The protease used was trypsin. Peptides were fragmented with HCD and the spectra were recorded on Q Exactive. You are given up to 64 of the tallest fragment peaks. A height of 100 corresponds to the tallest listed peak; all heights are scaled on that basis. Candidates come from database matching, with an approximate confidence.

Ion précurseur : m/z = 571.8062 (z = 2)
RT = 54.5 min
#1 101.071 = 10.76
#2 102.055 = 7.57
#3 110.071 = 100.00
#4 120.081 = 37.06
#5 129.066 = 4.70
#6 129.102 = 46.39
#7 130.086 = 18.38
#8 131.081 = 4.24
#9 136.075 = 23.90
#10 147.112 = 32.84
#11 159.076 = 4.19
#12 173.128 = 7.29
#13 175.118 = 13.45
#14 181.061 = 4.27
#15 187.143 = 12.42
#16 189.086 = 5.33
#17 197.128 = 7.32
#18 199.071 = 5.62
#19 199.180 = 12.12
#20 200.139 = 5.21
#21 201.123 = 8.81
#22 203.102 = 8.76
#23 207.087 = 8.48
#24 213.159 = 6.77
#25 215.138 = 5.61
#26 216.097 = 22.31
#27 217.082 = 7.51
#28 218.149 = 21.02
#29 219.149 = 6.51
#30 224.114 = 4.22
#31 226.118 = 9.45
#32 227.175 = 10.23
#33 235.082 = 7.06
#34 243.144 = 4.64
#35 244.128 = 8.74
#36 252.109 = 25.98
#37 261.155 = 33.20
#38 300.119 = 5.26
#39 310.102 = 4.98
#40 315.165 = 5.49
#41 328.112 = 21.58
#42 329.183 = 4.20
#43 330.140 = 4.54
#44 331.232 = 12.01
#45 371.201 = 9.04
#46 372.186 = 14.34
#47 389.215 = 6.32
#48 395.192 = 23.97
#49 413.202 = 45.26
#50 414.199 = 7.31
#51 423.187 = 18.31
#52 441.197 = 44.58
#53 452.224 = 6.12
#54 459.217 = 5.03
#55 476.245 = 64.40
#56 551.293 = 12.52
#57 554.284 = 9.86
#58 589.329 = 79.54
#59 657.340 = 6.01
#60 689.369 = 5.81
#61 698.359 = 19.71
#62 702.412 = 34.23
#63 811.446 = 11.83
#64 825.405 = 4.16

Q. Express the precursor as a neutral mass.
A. Using (m/z − 1.00728) × 2, the mass is 1141.598 Da.

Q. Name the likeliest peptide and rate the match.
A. (-17.03)-QDTLILSQNK
How sure: 99%

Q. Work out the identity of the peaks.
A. {"589.33": "y5", "476.25": "y4", "129.10": "y1-H2O", "413.20": "a4", "441.20": "b4", "702.41": "y6", "261.16": "y2", "147.11": "y1", "328.11": "b3", "130.09": "y1-NH3", "423.19": "b4-H2O", "372.19": "y3-NH3", "101.07": "immonium Q", "554.28": "b5", "371.20": "y3-H2O", "244.13": "y2-NH3", "389.22": "y3", "199.07": "a2", "300.12": "a3", "459.22": "y4-NH3", "310.10": "b3-H2O", "243.14": "y2-H2O", "330.14": "int SQN", "329.18": "int LSQ"}